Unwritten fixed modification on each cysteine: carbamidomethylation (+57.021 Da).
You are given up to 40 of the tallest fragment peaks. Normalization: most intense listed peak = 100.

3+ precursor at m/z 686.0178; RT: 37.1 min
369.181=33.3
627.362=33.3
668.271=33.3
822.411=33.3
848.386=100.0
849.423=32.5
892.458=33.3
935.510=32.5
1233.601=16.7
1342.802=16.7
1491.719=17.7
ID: [Gln->pyro-Glu]-QEKPVAWLSSVPSSAHGHR [0.90]
Theoretical neutral mass: 2055.0286 Da
Precursor mass error: +1.4 ppm
Bonds covered: 5 of 18
What each peak is:
369.181=33.3 "b3"
627.362=33.3 "?"
668.271=33.3 "?"
822.411=33.3 "b7"
848.386=100.0 "y8"
849.423=32.5 "?"
892.458=33.3 "?"
935.510=32.5 "b8"
1233.601=16.7 "?"
1342.802=16.7 "?"
1491.719=17.7 "y14"

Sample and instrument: The proteins underwent trypsin digestion.